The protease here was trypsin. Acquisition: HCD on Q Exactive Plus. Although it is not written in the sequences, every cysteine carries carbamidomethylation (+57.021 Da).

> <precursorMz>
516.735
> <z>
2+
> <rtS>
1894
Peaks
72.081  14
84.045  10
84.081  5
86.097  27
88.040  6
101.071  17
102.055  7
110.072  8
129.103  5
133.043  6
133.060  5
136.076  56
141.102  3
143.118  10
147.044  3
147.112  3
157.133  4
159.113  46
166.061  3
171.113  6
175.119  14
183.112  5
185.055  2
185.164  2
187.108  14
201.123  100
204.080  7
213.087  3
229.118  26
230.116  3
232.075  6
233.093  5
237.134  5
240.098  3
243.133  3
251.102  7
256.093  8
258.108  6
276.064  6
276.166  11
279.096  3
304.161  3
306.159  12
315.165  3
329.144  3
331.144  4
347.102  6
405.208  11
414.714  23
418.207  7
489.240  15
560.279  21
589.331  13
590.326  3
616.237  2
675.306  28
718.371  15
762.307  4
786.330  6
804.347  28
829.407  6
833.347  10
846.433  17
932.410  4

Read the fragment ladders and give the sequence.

Taking the precursor at m/z 516.735 with its charge of 2+, we get a neutral mass of 1031.455 Da.

y series from the C-terminal end, starting value H2O + H+ (19.018):
y1 175.119: +156.101 = R
y2 304.161: +129.042 = E
y3 418.207: +114.046 = N
y4 489.240: +71.033 = A
y5 560.279: +71.039 = A
y6 675.306: +115.027 = D
y7 804.347: +129.041 = E
Whole peptide (MH+) minus the last y ion: 228.12 = a gap that may be D + L/I, or E + V (this step gives no order)

From these steps alone: [228.12 Da]EDAANER.

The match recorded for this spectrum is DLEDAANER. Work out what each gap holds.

DL weighs 228.111, for the gap of 228.12.
Calculated mass 1031.452 Da; observed 1031.455 Da.

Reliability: 0.99
Identified fragments:
84.045 → E-H2O immonium
86.097 → L/I immonium
88.040 → a1
102.055 → E immonium
175.119 → y1
201.123 → a2
229.118 → b2
258.108 → internal-DAA
304.161 → y2
418.207 → y3
489.240 → y4
560.279 → y5
675.306 → y6
786.330 → y7-H2O
804.347 → y7
Further peaks fit a co-eluting peptide: SVQEAIETR, 2+, precursor 516.77. Ions: b2 187.108, y2 276.166, b3 315.165, y3 405.208, y5 589.331, y6 718.371, y7 846.433